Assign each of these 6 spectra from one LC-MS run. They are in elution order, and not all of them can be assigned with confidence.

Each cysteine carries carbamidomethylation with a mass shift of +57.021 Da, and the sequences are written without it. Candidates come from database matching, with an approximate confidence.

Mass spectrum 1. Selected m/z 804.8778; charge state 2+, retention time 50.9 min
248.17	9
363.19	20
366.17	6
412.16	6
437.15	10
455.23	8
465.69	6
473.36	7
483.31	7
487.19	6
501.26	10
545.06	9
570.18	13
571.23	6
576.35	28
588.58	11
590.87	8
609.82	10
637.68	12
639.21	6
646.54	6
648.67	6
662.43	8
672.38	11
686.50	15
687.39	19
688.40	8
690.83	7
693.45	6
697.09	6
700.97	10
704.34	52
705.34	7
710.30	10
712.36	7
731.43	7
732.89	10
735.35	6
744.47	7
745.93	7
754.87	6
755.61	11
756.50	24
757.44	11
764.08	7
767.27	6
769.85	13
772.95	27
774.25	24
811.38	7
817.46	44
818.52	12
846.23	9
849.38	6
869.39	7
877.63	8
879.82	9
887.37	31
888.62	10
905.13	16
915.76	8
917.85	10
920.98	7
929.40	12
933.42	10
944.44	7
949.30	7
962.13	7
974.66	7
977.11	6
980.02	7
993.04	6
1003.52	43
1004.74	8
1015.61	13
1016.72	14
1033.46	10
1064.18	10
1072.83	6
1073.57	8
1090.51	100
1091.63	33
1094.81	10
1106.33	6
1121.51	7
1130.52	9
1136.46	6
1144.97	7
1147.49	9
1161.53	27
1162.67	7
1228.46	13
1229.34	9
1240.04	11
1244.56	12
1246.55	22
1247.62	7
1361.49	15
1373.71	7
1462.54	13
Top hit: [Formyl]-SGSSTASWIQNVDTK (prob. 0.30); alternatively SGSS[Formyl]TASWIQNVDTK (prob. 0.25); alternatively SGS[Formyl]STASWIQNVDTK (prob. 0.25); alternatively SGSST[Formyl]ASWIQNVDTK (prob. 0.05)
Same sequence; the site is what is uncertain.
Precursor neutral mass: 1607.741 Da
Interpreted peaks under the best match: 248.17: y2; 363.19: y3; 501.26: b6-H2O; 576.35: y5; 687.39: y6-NH3; 688.40: y6-NH3 isotope; 704.34: y6; 705.34: y6 isotope; 774.25: b8-H2O; 817.46: y7; 818.52: y7 isotope; 887.37: b9-H2O; 1003.52: y8; 1033.46: b10; 1073.57: y9-NH3; 1090.51: y9; 1091.63: y9 isotope; 1130.52: b11-NH3; 1147.49: b11; 1161.53: y10; 1162.67: y10 isotope; 1228.46: b12-H2O; 1229.34: b12-H2O isotope; 1244.56: y11-H2O; 1246.55: b12; 1247.62: b12 isotope; 1361.49: b13; 1462.54: b14

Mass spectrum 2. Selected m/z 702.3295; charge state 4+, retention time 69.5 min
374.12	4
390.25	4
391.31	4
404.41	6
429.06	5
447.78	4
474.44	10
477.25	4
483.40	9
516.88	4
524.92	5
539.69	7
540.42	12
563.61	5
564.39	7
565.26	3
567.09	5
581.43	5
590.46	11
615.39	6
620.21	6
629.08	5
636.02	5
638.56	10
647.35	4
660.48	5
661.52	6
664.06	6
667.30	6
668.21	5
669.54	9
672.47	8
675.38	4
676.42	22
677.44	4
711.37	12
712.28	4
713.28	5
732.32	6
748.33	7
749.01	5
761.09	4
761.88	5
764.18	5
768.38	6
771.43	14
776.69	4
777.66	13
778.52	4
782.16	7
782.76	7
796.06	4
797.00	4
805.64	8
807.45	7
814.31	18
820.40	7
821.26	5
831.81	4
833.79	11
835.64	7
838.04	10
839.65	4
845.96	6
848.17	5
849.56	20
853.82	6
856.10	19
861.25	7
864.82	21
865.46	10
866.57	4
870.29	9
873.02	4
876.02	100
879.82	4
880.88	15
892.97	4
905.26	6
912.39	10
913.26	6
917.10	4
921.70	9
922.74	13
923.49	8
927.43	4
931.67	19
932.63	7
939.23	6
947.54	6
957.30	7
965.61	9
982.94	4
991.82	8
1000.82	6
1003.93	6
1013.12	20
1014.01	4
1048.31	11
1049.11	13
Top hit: CSPHLVLSALTSDNHGATYAFSGTHY (prob. 0.99)
PTMs: only the fixed ones
Theoretical neutral mass: 2805.2817 Da
Precursor neutral mass: 2805.289 Da
Interpreted peaks: 477.25: y4; 483.40: b9^2+; 590.46: b11^2+; 638.56: y18^3+; 676.42: b6-H2O; 677.44: b6-H2O isotope; 711.37: y6; 712.28: y6 isotope; 777.66: b22^3+; 807.45: b7; 814.31: y15^2+; 864.82: y16^2+; 876.02: b25^3+; 880.88: b17^2+; 921.70: y17^2+; 931.67: b18^2+; 965.61: b9; 1013.12: b19^2+

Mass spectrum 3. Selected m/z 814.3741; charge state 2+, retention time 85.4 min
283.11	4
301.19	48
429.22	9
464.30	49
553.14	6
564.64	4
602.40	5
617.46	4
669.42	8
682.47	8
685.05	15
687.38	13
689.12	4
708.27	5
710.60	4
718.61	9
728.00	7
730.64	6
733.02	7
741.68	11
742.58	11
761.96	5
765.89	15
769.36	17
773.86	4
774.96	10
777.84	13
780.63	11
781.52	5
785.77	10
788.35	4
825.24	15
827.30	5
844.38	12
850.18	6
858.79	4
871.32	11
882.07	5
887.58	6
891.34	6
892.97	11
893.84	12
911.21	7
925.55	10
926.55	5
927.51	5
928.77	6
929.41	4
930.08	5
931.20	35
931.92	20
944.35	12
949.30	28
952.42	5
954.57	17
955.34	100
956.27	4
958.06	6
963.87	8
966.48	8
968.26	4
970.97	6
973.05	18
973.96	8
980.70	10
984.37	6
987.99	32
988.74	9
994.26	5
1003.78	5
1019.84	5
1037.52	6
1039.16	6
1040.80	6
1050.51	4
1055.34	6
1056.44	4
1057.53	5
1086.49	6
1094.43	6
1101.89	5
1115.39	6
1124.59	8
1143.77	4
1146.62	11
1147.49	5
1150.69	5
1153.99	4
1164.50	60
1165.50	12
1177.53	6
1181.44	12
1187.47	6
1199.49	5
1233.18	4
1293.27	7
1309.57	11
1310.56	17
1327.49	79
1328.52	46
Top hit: [Formyl]-IASFSQNCDIYPGK (prob. 0.85)
PTMs: formylation on the N-terminus
Theoretical neutral mass: 1626.7348 Da
Precursor neutral mass: 1626.734 Da
Interpreted peaks: 301.19: y3; 429.22: b4-H2O; 464.30: y4; 708.27: y12^2+; 966.48: y8; 1094.43: y9; 1164.50: b10; 1165.50: b10 isotope; 1181.44: y10; 1309.57: b11-H2O; 1310.56: y11-H2O or b11-NH3; 1327.49: b11; 1328.52: y11

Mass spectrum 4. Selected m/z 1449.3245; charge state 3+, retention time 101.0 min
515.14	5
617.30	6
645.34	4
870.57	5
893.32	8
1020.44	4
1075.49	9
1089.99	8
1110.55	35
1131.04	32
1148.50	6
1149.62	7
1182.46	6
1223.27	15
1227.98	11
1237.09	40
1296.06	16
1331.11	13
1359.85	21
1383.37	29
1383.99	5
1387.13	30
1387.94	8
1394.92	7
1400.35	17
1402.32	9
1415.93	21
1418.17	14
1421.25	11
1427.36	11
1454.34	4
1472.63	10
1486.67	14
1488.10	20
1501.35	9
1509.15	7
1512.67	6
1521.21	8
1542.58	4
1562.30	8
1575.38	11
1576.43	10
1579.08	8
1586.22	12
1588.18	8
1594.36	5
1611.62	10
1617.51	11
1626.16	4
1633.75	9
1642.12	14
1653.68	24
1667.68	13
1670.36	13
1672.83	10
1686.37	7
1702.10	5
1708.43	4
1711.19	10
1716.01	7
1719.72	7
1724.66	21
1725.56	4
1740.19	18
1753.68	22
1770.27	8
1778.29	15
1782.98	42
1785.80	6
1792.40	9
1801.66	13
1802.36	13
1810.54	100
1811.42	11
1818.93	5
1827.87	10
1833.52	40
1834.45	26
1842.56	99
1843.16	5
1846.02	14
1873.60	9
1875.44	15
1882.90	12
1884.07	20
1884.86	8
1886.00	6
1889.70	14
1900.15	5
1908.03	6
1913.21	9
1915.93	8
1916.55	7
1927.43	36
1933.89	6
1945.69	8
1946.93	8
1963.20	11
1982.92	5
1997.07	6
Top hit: DTANLFPQTSLTLHM[Oxidation]WPDTEGTFNVECLTTDHYTGGMK picked at isotope +1 (prob. 0.85)
PTMs: oxidation on M15
Theoretical neutral mass: 4343.9450 Da
Precursor neutral mass: 4344.952 Da (M+1 peak)
Interpreted peaks: 515.14: b5; 1075.49: b10; 1110.55: y10; 1131.04: y20^2+; 1223.27: y11; 1227.98: b22-H2O^2+ or y22-H2O^2+; 1237.09: y22^2+ or b22^2+; 1383.37: y12; 1400.35: b37^3+; 1512.67: y13; 1579.08: y27^2+; 1611.62: y14; 1842.56: y32^2+; 1915.93: y33^2+

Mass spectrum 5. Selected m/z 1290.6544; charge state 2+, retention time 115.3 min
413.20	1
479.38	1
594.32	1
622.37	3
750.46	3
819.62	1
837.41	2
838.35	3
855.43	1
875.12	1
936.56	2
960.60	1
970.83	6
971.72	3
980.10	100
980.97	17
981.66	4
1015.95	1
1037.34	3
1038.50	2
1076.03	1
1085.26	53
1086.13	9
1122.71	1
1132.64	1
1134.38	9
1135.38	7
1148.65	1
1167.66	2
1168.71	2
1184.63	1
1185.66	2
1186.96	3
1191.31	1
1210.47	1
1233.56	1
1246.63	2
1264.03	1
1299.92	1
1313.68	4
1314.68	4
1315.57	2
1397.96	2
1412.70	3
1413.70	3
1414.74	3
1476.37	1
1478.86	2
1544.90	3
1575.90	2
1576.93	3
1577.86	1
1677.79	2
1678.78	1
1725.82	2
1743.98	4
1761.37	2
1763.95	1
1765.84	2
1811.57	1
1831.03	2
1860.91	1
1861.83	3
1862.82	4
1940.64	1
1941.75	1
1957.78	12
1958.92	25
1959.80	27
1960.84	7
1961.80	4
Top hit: unknown
Precursor neutral mass: 2579.294 Da

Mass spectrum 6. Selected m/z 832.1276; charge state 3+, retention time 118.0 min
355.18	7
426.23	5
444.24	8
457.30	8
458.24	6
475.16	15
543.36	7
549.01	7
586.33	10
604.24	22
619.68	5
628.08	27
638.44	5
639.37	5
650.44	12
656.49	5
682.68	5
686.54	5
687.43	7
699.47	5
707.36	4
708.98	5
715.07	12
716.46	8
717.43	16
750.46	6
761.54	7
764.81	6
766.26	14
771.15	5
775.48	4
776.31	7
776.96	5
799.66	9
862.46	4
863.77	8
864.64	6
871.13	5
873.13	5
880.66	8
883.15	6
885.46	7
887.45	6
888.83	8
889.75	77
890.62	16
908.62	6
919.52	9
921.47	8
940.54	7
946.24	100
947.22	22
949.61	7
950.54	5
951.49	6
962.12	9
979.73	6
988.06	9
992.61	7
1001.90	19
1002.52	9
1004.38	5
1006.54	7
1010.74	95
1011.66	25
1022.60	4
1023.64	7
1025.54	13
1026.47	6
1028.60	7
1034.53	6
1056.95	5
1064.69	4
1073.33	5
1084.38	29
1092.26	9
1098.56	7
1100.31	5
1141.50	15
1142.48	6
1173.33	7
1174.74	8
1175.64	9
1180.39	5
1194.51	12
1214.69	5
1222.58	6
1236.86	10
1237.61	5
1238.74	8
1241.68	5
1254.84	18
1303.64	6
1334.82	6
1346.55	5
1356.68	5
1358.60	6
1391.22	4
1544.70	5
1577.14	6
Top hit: [Formyl]-IADFELPTIIVPEQTIEIPSIK (prob. 0.40)
Precursor neutral mass: 2493.361 Da
Interpreted peaks: 444.24: y4; 457.30: b4-H2O; 475.16: b4; 586.33: b5-H2O; 604.24: b5; 628.08: y11^2+; 686.54: y6; 717.43: b6; 799.66: y7; 880.66: y16-H2O^2+; 889.75: y16^2+; 946.24: y17^2+; 1010.74: y18^2+; 1084.38: y19^2+; 1141.50: b10 or y20^2+; 1174.74: b21^2+; 1254.84: y11

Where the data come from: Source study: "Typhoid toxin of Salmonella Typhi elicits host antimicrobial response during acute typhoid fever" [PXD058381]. Taxonomy: Homo sapiens. Sample details: material: blood plasma, immunodepleted of 14 abundant proteins. Digest: trypsin. Mass spectrometer LTQ Orbitrap Elite, fragmentation CID. MS2 resolution: low (0.5 m/z tolerance).